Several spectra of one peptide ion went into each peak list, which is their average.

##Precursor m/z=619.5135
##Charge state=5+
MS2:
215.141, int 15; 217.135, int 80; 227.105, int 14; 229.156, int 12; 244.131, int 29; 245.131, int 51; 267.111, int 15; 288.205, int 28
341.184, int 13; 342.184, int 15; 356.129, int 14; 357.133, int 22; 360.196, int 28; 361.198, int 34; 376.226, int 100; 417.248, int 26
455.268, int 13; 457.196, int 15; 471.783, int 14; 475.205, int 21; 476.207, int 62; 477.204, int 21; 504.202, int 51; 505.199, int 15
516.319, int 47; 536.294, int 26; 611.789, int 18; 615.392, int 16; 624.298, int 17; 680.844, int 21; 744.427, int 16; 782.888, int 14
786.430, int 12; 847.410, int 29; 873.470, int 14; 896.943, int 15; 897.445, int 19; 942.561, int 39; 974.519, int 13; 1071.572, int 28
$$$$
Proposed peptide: EHIKLHNMEDLFGEVMVPTEEVVEIR
Confidence: high, 99%
PTMs: none
Chemical formula: C136H217N35O43S2
Calculated mass: 3092.5311 Da
Bond coverage: 14 of 25
Protein match: Transcription termination/antitermination protein NusG (nusG, P0AFG0)
Species: Escherichia coli
Assigned peaks: 267.11 (b_2) | 288.21 (y_2) | 417.25 (y_3) | 457.20 (internal PTEE) | 516.32 (y_4) | 536.29 (y_9++) | 615.39 (y_5) | 624.30 (b_10++) | 680.84 (b_11++) | 744.43 (y_6) | 782.89 (b_13++) | 847.41 (b_14++) | 873.47 (y_7) | 896.94 (b_15++) | 897.45 (b_15++ 13C) | 974.52 (y_8) | 1071.57 (y_9)

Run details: Sampled organism(s): Escherichia coli. Fragmentation by HCD.